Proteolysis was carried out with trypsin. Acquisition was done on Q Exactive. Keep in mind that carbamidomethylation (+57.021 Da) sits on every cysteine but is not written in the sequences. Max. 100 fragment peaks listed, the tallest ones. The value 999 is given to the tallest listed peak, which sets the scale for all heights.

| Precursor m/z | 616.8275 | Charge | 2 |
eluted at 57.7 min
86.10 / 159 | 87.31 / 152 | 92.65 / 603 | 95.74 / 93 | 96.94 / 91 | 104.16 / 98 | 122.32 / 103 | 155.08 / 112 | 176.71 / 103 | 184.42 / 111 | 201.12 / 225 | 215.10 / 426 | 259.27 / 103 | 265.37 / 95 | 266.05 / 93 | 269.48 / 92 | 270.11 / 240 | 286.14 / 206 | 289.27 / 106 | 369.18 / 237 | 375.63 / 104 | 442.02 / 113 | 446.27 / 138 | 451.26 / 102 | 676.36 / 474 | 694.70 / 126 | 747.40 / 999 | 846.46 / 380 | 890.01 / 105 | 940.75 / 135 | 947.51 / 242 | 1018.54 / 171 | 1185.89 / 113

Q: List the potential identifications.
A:
- VDATVATELASR (0.99)

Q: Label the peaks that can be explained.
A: 446.27 y4 | 676.36 y6 | 747.40 y7 | 846.46 y8 | 947.51 y9 | 1018.54 y10 | 215.10 b2 | 286.14 b3 | 369.18 b4-H2O | 201.12 TV internal | 86.10 immonium L/I

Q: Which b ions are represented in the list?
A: b2 and b3.

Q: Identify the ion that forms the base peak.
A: m/z 747.40 corresponds to y7, i.e. the last 7 residues (ATELASR), charge 1+.

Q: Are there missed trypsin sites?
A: None.

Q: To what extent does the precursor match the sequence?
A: The computed m/z is 616.8277; the error is therefore -0.3 ppm.